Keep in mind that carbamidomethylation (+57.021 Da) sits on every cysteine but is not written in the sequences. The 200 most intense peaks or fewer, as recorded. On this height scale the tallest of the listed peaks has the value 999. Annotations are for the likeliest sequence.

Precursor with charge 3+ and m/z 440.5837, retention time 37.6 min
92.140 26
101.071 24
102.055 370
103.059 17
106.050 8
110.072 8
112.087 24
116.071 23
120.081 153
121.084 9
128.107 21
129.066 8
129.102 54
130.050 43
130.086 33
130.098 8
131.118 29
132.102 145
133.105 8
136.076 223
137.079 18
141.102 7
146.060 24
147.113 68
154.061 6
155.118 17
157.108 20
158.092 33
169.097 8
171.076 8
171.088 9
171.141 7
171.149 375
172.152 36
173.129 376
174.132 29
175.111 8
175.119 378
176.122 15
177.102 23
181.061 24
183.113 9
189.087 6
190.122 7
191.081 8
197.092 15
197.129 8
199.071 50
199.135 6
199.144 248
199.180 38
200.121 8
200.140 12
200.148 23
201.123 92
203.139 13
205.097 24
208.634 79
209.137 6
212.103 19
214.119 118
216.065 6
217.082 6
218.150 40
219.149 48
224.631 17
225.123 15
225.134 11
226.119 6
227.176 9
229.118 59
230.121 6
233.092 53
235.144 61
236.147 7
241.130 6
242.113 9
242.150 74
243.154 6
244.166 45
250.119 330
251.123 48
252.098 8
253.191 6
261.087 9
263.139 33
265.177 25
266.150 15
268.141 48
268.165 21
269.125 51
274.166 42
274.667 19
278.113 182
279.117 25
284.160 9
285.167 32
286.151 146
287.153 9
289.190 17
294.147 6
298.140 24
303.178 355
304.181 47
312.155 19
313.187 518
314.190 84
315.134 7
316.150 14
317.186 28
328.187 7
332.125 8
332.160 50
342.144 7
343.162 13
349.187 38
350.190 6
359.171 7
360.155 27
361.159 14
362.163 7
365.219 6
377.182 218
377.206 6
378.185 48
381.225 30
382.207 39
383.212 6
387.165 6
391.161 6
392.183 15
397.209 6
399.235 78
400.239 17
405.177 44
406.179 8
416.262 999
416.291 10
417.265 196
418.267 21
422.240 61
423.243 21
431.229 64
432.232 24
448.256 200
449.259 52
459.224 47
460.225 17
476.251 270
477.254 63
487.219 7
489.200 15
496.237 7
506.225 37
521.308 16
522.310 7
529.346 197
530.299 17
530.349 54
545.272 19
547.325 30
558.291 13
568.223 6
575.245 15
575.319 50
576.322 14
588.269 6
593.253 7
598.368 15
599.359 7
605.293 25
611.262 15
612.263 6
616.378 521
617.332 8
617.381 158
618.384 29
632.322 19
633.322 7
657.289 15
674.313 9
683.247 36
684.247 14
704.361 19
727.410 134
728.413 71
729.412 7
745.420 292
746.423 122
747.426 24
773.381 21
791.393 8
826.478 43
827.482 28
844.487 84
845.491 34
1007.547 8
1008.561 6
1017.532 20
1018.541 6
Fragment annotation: 175.119 (y(1)+), 303.178 (y(2)+), 416.262 (y(3)+), 208.634 (y(3)++), 529.346 (y(4)+), 265.177 (y(4)++), 616.378 (y(5)+), 745.420 (y(6)+), 844.487 (y(7)+), 1007.547 (y(8)+), 199.144 (b(2)+), 313.187 (b(3)+), 476.251 (b(4)+), 575.319 (b(5)+), 704.361 (b(6)+), 791.393 (b(7)+), 157.108 (y(1)-H2O+), 158.092 (y(1)-NH3+), 285.167 (y(2)-H2O+), 286.151 (y(2)-NH3+), 399.235 (y(3)-NH3+), 200.121 (y(3)-NH3++), 598.368 (y(5)-H2O+), 727.410 (y(6)-H2O+), 826.478 (y(7)-H2O+), 459.224 (b(4)-NH3+), 558.291 (b(5)-NH3+), 773.381 (b(7)-H2O+), 171.149 (a(2)+), 448.256 (a(4)+), 547.325 (a(5)+), 173.129 (internal SI-CO), 183.113 (internal SI-H2O), 189.087 (internal ES-CO), 199.071 (internal ES-H2O), 199.180 (internal IL-CO), 201.123 (internal SI), 214.119 (internal VN), 217.082 (internal ES), 227.176 (internal IL), 229.118 (internal VE), 235.144 (internal YV-CO), 242.150 (internal LQ), 250.119 (internal NY-CO), 263.139 (internal YV), 278.113 (internal NY), 298.140 (internal VES-H2O), 316.150 (internal VES), 377.182 (internal VNY), 392.183 (internal YVE), 506.225 (internal NYVE), 101.071 (Imm-Q), 102.055 (Imm-E), 112.087 (Imm-R-NH3), 136.076 (Imm-Y), 103.059 (Imm-E 13C), 137.079 (Imm-Y 13C), 172.152 (a(2)+ 13C), 174.132 (internal SI-CO 13C), 176.122 (y(1)+ 13C), 209.137 (y(3)++ 13C), 230.121 (internal VE 13C), 236.147 (internal YV-CO 13C), 243.154 (internal LQ 13C), 251.123 (internal NY-CO 13C), 279.117 (internal NY 13C), 287.153 (y(2)-NH3+ 13C), 304.181 (y(2)+ 13C), 314.190 (b(3)+ 13C), 378.185 (internal VNY 13C), 400.239 (y(3)-NH3+ 13C), 417.265 (y(3)+ 13C), 418.267 (y(3)+ 13C2), 449.259 (a(4)+ 13C), 460.225 (b(4)-NH3+ 13C), 477.254 (b(4)+ 13C), 530.349 (y(4)+ 13C), 576.322 (b(5)+ 13C), 617.381 (y(5)+ 13C), 618.384 (y(5)+ 13C2), 728.413 (y(6)-H2O+ 13C), 729.412 (y(6)-H2O+ 13C2), 746.423 (y(6)+ 13C), 747.426 (y(6)+ 13C2), 827.482 (y(7)-H2O+ 13C), 845.491 (y(7)+ 13C)
Rank 1: VVNYVESILQR [99%]
Monoisotopic mass: 1318.7245 Da; Share of listed intensity explained: 79%; Bond coverage: 9 of 10; From protein: Beta-lactamase domain protein (Cthe_1485, A3DFI5); Position in protein: 283-293; Neutral mass: 1318.729 Da; Order not shown by the fragments: none

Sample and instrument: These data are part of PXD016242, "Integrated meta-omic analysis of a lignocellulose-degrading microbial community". Sample conditions: organism: SEM1b microbial consortium (Ruminiclostridium thermocellum, Coprothermobacter proteolyticus, Methanothermobacter thermautotrophicus and others); material: cells from culture; medium: spruce cellulose medium; time: 38 h. Digestion of the proteins employed trypsin. Instrument: Q Exactive; fragmentation: HCD.